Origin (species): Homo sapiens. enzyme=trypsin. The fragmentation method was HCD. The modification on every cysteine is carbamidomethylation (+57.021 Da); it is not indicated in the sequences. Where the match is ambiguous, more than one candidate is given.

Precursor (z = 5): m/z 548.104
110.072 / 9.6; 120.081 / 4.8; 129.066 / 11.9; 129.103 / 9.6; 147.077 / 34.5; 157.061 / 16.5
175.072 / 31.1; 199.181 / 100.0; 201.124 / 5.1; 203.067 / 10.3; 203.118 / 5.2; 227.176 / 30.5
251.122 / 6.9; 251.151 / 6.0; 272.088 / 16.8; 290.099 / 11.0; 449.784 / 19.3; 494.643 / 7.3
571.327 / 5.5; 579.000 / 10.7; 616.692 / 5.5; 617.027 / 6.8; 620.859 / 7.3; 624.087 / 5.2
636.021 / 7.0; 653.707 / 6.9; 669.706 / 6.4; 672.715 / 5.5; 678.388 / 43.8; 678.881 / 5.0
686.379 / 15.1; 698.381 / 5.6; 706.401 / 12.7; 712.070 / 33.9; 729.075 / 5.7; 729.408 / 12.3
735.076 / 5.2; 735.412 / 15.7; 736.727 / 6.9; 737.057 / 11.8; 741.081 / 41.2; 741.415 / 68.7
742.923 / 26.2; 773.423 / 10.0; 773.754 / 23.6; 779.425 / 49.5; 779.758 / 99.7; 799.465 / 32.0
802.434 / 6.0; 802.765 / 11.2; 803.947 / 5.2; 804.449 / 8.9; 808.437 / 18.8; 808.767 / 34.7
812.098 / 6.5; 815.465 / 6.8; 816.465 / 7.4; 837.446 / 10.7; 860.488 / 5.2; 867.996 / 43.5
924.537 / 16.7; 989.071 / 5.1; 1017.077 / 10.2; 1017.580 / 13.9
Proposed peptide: IISSDSTGQLHLLMVNETRPRLQK [high]
Molecular formula: C117H202N36O37S | Monoisotopic mass: 2735.4752 Da | Backbone bonds with an ion: 14 of 23 | Protein match: Diphthine methyltransferase (DPH7, Q9BTV6) | Residues: 164-187 | Taxon: Homo sapiens | Order not fixed by the main ion series: G8-Q9, N16-E17, T18-K24
Fragment matches: 110.072 immonium H, 129.103 y1-H2O, 147.077 int SS-CO, 157.061 int SS-H2O, 175.072 int SS, 199.181 a2, 201.124 int IS, 203.067 int SD, 227.176 b2, 251.151 int LH, 272.088 int SSD-H2O, 290.099 int SSD, 449.784 y7²⁺, 571.327 y9²⁺, 579.000 y14³⁺, 616.692 y15³⁺, 617.027 y15³⁺ isotope, 620.859 y10²⁺, 678.388 y17³⁺, 686.379 y11²⁺, 712.070 y18³⁺, 741.081 y19³⁺, 741.415 y19³⁺ isotope, 742.923 y12²⁺, 779.425 y20³⁺, 779.758 y20³⁺ isotope, 799.465 y13²⁺, 808.437 y21³⁺, 808.767 y21³⁺ isotope, 837.446 y22³⁺, 867.996 y14²⁺, 924.537 y15²⁺, 1017.077 y17²⁺, 1017.580 y17²⁺ isotope